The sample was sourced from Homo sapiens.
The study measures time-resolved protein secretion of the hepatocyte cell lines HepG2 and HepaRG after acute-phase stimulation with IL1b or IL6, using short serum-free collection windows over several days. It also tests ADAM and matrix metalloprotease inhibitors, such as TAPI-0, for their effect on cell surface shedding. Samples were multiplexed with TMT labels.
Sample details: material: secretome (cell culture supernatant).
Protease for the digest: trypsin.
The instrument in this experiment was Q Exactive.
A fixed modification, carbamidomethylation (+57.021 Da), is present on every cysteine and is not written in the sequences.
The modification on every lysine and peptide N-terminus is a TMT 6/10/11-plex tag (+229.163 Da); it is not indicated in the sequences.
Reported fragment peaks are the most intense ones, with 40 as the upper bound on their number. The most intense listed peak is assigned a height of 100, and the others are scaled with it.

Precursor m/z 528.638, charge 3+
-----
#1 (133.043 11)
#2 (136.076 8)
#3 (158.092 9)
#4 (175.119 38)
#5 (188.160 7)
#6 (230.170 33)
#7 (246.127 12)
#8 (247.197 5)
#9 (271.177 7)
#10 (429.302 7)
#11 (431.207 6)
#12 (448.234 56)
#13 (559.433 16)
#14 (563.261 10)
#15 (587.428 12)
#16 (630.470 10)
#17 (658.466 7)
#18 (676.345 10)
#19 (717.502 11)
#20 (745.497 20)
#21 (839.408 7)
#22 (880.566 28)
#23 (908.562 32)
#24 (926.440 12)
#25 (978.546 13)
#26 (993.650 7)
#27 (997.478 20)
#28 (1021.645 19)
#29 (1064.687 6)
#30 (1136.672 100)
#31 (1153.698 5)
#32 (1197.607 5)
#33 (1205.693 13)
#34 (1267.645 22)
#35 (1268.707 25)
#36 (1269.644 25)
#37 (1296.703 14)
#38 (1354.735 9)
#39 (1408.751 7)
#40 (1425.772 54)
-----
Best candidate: KASYLDCIR [high]
Mods: only the fixed ones; Elemental formula: C64[13C]8H120N16[15N]2O19S; Theoretical neutral mass: 1582.8907 Da; Intensity explained: 74%; Protein match: Serotransferrin (TF, P02787); Measured neutral mass: 1582.892 Da; Order not fixed by the main ion series: none
Labelled peaks:
-----
#1 (133.043 11) [imm C(cam)]
#2 (136.076 8) [imm Y]
#3 (158.092 9) [y1-NH3]
#4 (175.119 38) [y1]
#5 (188.160 7) [unassigned]
#6 (230.170 33) [whole tag]
#7 (246.127 12) [unassigned]
#8 (247.197 5) [unassigned]
#9 (271.177 7) [y2-NH3]
#10 (429.302 7) [unassigned]
#11 (431.207 6) [y3-NH3]
#12 (448.234 56) [y3]
#13 (559.433 16) [a1]
#14 (563.261 10) [y4]
#15 (587.428 12) [b1]
#16 (630.470 10) [a2]
#17 (658.466 7) [b2]
#18 (676.345 10) [y5]
#19 (717.502 11) [a3]
#20 (745.497 20) [b3]
#21 (839.408 7) [y6]
#22 (880.566 28) [a4]
#23 (908.562 32) [b4]
#24 (926.440 12) [y7]
#25 (978.546 13) [unassigned]
#26 (993.650 7) [a5]
#27 (997.478 20) [y8]
#28 (1021.645 19) [b5]
#29 (1064.687 6) [unassigned]
#30 (1136.672 100) [b6]
#31 (1153.698 5) [unassigned]
#32 (1197.607 5) [unassigned]
#33 (1205.693 13) [unassigned]
#34 (1267.645 22) [unassigned]
#35 (1268.707 25) [a7]
#36 (1269.644 25) [unassigned]
#37 (1296.703 14) [b7]
#38 (1354.735 9) [unassigned]
#39 (1408.751 7) [unassigned]
#40 (1425.772 54) [unassigned]
-----